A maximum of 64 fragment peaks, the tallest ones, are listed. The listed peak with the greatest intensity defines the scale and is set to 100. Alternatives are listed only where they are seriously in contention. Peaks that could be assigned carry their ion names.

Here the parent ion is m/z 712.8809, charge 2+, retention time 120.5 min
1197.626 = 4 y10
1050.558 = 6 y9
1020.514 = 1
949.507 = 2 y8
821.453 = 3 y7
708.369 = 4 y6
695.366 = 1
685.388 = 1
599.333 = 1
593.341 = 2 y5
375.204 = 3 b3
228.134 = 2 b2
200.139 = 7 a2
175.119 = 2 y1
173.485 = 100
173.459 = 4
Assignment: NLFTQLDSAFIR [99%]
Elemental formula: C65H101N17O19
Mass error: +0.9 ppm
Backbone bonds with an ion: 7 of 11
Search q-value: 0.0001
Neutral mass: 1423.747 Da
Order not shown by the fragments: N1-L2, S8-I11

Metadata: The biological source of the sample is Sus scrofa. The proteins underwent trypsin digestion. Recorded on Orbitrap Fusion.